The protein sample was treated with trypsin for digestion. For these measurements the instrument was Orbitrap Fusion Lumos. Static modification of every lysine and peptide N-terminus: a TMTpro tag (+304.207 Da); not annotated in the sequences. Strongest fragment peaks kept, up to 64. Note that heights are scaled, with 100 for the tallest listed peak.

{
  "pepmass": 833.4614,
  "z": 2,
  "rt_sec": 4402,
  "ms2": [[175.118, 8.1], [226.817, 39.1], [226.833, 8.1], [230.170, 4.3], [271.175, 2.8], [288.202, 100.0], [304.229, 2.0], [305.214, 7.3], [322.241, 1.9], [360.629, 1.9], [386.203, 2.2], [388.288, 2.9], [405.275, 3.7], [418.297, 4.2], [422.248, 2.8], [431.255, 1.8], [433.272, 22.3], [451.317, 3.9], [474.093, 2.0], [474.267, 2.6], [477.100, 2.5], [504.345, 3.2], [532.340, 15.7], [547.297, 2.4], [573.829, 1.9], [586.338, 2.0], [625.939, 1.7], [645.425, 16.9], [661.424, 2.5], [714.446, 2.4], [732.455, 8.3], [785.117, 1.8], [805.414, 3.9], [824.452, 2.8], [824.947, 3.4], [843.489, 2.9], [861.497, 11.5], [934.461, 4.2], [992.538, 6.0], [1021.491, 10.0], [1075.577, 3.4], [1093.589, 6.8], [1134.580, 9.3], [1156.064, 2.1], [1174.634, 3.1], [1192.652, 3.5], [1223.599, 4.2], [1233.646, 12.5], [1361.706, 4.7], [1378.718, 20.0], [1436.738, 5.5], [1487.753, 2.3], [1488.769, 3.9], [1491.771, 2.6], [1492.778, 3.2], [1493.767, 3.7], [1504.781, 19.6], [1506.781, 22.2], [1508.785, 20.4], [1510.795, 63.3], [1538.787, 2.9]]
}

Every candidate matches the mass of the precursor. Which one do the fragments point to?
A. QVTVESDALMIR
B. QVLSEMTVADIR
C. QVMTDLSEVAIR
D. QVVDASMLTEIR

Selected: B, QVLSEMTVADIR. Matched b and y ions per candidate: 11 for A, 17 for B, 8 for C and 7 for D.

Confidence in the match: 99%
Peak annotations: 175.118 [y1]; 271.175 [y2-NH3]; 288.202 [y2]; 305.214 [tag ion]; 386.203 [y3-NH3]; 405.275 [a1]; 433.272 [b1]; 474.267 [y4]; 504.345 [a2]; 532.340 [b2]; 645.425 [b3]; 714.446 [b4-H2O]; 732.455 [b4]; 805.414 [y7]; 824.452 [precursor-H2O^2]; 824.947 [precursor-NH3^2]; 843.489 [b5-H2O]; 861.497 [b5]; 934.461 [y8]; 992.538 [b6]; 1021.491 [y9]; 1075.577 [b7-H2O]; 1093.589 [b7]; 1134.580 [y10]; 1174.634 [b8-H2O]; 1192.652 [b8]; 1233.646 [y11]; 1378.718 [b10]